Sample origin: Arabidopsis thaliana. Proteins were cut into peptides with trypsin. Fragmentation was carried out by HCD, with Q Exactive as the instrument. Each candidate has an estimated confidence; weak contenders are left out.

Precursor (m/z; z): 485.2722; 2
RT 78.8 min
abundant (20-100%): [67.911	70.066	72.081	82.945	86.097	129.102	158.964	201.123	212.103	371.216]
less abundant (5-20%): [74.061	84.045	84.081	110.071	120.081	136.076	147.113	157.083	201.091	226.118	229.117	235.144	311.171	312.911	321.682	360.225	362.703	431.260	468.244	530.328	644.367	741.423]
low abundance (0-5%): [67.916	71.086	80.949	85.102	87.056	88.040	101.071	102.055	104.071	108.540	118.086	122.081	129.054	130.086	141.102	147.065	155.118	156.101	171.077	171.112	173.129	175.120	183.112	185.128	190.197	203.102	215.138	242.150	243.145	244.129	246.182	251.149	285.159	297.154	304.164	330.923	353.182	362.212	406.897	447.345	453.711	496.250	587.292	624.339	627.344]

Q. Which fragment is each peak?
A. y1+ 118.086; y2+ 246.182; y3+ 360.225; y4+ 431.260; y5+ 530.328; y6+ 644.367; y7+ 741.423; y7++ 371.216; b2+ 229.117; y6-NH3+ 627.344; y7-NH3++ 362.703; a1+ 88.040; a2+ 201.123; int. VA 171.112; int. PN 212.103; int. NK 243.145; int. PNV 311.171; int. PNVAN 496.250; P immonium 70.066; V immonium 72.081; K-NH3 immonium 84.081; L/I immonium 86.097; N immonium 87.056

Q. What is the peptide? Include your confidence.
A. DIPNVANKV, confident, 99%

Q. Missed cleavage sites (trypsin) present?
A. Yes, 1: after K8.

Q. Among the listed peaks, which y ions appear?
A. y1, y2, y3, y4, y5, y6 and y7.

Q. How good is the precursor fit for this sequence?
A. Calculated m/z: 485.2718; error: +0.8 ppm.